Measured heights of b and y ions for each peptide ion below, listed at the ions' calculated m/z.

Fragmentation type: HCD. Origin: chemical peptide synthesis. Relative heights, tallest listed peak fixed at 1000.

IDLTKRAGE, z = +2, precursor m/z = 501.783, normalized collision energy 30
889.474 [350] [y(8)]
774.447 [380] [y(7)]
727.446 [20] [b(6)]
661.363 [560] [y(6)]
560.315 [280] [y(5)]
445.241 [1000] [y(8) 2+]
443.250 [40] [b(4)]
432.220 [130] [y(4)]
428.256 [70] [b(8) 2+]
399.745 [30] [b(7) 2+]
387.727 [860] [y(7) 2+]
364.227 [20] [b(6) 2+]
342.202 [70] [b(3)]
331.185 [110] [y(6) 2+]
229.118 [340] [b(2)]
205.082 [20] [y(2)]
148.060 [20] [y(1)]

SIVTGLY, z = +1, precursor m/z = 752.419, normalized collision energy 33
571.345 [80] [b(6)]
458.261 [220] [b(5)]
453.234 [120] [y(4)]
401.239 [170] [b(4)]
352.187 [40] [y(3)]
300.192 [300] [b(3)]
295.165 [210] [y(2)]
201.123 [1000] [b(2)]
182.081 [190] [y(1)]

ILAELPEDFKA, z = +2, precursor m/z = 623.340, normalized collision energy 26
1132.589 [130] [y(10)]
1028.530 [10] [b(9)]
1019.504 [1000] [y(9)]
948.467 [200] [y(8)]
881.461 [10] [b(8)]
819.425 [220] [y(7)]
706.341 [600] [y(6)]
566.798 [30] [y(10) 2+]
540.339 [70] [b(5)]
510.256 [20] [y(9) 2+]
480.245 [30] [y(4)]
427.255 [220] [b(4)]
410.216 [20] [y(7) 2+]
365.218 [60] [y(3)]
353.674 [10] [y(6) 2+]
298.213 [100] [b(3)]
227.175 [430] [b(2)]
218.150 [30] [y(2)]

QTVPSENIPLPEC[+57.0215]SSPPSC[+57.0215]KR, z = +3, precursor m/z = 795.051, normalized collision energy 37
1627.793 [20] [y(14)]
1514.709 [680] [y(13)]
1417.656 [70] [y(12)]
1304.572 [710] [y(11)]
1207.519 [110] [y(10)]
1078.477 [310] [y(9)]
918.446 [320] [y(8)]
869.436 [60] [b(8)]
831.414 [280] [y(7)]
814.400 [60] [y(14) 2+]
757.858 [100] [y(13) 2+]
756.352 [50] [b(7)]
744.382 [1000] [y(6)]
709.332 [40] [y(12) 2+]
652.790 [550] [y(11) 2+]
647.329 [300] [y(5)]
642.309 [20] [b(6)]
604.263 [30] [y(10) 2+]
550.277 [60] [y(4)]
539.742 [90] [y(9) 2+]
513.267 [410] [b(5)]
463.245 [40] [y(3)]
416.211 [60] [y(7) 2+]
372.695 [210] [y(6) 2+]
329.182 [140] [b(3)]
324.168 [40] [y(5) 2+]
303.214 [40] [y(2)]
230.114 [410] [b(2)]
175.119 [210] [y(1)]

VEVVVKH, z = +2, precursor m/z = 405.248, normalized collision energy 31
710.420 [170] [y(6)]
581.377 [360] [y(5)]
482.309 [300] [y(4)]
383.240 [260] [y(3)]
328.187 [260] [b(3)]
291.192 [70] [y(5) 2+]
284.172 [340] [y(2)]
229.118 [880] [b(2)]
156.077 [1000] [y(1)]

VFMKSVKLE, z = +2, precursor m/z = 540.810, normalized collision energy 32
981.544 [196] [y(8)]
834.475 [1000] [y(7)]
820.475 [137] [b(7)]
703.435 [745] [y(6)]
692.380 [177] [b(6)]
593.312 [177] [b(5)]
575.340 [588] [y(5)]
506.280 [78] [b(4)]
491.276 [745] [y(8) 2+]
488.308 [118] [y(4)]
467.283 [177] [b(8) 2+]
417.741 [353] [y(7) 2+]
389.239 [392] [y(3)]
378.185 [59] [b(3)]
352.221 [137] [y(6) 2+]
261.145 [392] [y(2)]
247.144 [824] [b(2)]
148.060 [274] [y(1)]

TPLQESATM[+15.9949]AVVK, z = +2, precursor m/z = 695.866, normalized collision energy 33
1192.624 [340] [y(11)]
1145.551 [60] [b(11)]
1079.540 [610] [y(10)]
1046.482 [250] [b(10)]
975.445 [100] [b(9)]
951.482 [970] [y(9)]
828.410 [60] [b(8)]
822.439 [730] [y(8)]
735.407 [200] [y(7)]
727.362 [90] [b(7)]
664.370 [600] [y(6)]
656.325 [90] [b(6)]
645.342 [500] [y(12) 2+]
569.293 [280] [b(5)]
563.322 [120] [y(5)]
540.274 [50] [y(10) 2+]
440.250 [560] [b(4)]
416.287 [210] [y(4)]
411.723 [40] [y(8) 2+]
345.250 [230] [y(3)]
312.192 [710] [b(3)]
246.181 [710] [y(2)]
199.108 [1000] [b(2)]
147.113 [620] [y(1)]

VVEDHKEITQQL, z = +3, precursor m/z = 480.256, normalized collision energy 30
1179.600 [30] [b(10)]
1051.542 [60] [b(9)]
950.494 [120] [b(8)]
837.410 [140] [b(7)]
708.367 [50] [b(6)]
670.346 [120] [y(11) 2+]
654.333 [230] [b(11) 2+]
620.812 [90] [y(10) 2+]
590.304 [510] [b(10) 2+]
580.273 [120] [b(5)]
556.291 [50] [y(9) 2+]
526.275 [250] [b(9) 2+]
498.777 [20] [y(8) 2+]
489.267 [20] [y(4)]
475.751 [130] [b(8) 2+]
443.214 [60] [b(4)]
419.209 [90] [b(7) 2+]
328.187 [80] [b(3)]
260.160 [200] [y(2)]
199.144 [1000] [b(2)]
132.102 [990] [y(1)]

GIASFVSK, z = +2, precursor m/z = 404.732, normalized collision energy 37
638.351 [380] [y(6)]
567.314 [200] [y(5)]
480.282 [150] [y(4)]
333.213 [350] [y(3)]
242.150 [30] [b(3)]
234.145 [1000] [y(2)]
171.113 [470] [b(2)]
147.113 [240] [y(1)]

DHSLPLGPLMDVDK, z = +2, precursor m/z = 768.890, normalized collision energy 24
1390.667 [20] [b(13)]
1284.687 [210] [y(12)]
1275.640 [20] [b(12)]
1197.655 [120] [y(11)]
1176.572 [30] [b(11)]
1084.571 [1000] [y(10)]
987.518 [30] [y(9)]
874.434 [120] [y(8)]
817.420 [50] [b(8)]
720.367 [40] [b(7)]
711.376 [70] [y(13) 2+]
663.346 [50] [b(6)]
607.276 [20] [y(5)]
476.235 [30] [y(4)]
453.209 [380] [b(4)]
361.208 [30] [y(3)]
340.125 [200] [b(3)]
262.140 [20] [y(2)]
253.093 [320] [b(2)]
147.113 [30] [y(1)]

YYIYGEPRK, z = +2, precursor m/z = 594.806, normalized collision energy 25
1042.499 [20] [b(8)]
1025.542 [70] [y(8)]
862.478 [710] [y(7)]
789.345 [20] [b(6)]
749.394 [1000] [y(6)]
603.281 [40] [b(4)]
586.331 [550] [y(5)]
529.309 [40] [y(4)]
513.274 [190] [y(8) 2+]
440.218 [260] [b(3)]
431.743 [420] [y(7) 2+]
400.267 [180] [y(3)]
375.201 [50] [y(6) 2+]
327.134 [850] [b(2)]
147.113 [50] [y(1)]

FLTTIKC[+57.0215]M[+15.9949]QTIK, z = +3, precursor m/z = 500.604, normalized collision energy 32
1138.596 [30] [y(9)]
1037.548 [100] [y(8)]
924.464 [340] [y(7)]
796.369 [390] [y(6)]
676.867 [200] [y(11) 2+]
636.339 [110] [y(5)]
620.325 [1000] [y(10) 2+]
569.802 [280] [y(9) 2+]
519.278 [290] [y(8) 2+]
489.303 [40] [y(4)]
462.736 [330] [y(7) 2+]
398.688 [10] [y(6) 2+]
362.207 [30] [b(3)]
361.245 [70] [y(3)]
261.160 [320] [b(2)]
260.197 [130] [y(2)]
147.113 [310] [y(1)]